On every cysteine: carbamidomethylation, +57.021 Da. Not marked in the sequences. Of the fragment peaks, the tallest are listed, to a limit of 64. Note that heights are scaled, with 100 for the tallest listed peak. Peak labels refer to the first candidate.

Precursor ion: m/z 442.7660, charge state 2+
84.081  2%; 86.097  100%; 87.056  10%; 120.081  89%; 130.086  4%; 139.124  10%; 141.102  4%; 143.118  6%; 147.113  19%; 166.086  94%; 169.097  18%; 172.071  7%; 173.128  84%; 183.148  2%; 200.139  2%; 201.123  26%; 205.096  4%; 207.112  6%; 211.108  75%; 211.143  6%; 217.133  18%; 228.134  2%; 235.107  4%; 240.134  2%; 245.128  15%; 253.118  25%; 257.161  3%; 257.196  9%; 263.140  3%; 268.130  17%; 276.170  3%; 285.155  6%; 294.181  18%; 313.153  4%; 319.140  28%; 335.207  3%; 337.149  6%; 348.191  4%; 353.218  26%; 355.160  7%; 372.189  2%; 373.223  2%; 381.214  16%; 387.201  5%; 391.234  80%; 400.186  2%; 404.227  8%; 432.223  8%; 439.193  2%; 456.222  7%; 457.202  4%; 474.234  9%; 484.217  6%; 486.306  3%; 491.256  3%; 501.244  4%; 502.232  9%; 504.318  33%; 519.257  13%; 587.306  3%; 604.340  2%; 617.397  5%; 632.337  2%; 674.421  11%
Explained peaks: {"Imm-L/I": 86.097, "Imm-F": 120.081, "y3": 391.234, "b2": 211.108, "y4": 504.318, "a4": 353.218, "y1": 147.113, "y2": 294.181, "PF-CO internal": 217.133, "b3": 268.130, "b4": 381.214, "PF internal": 245.128, "y6": 674.421, "LP internal": 211.143, "y5": 617.397, "y1-NH3": 130.086, "y2-H2O": 276.170, "y4-H2O": 486.306, "LP-CO internal": 183.148, "a3": 240.134, "Imm-K-NH3": 84.081, "y3-H2O": 373.223}
First choice: LN(-17.03)GILPFK
Match confidence: leaning, 75%
Also possible: another sequence or form, doubtful, 25%

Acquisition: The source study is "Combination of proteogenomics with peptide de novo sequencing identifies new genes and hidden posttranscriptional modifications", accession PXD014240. The origin of the sample is Sordaria macrospora. The sample was digested using trypsin.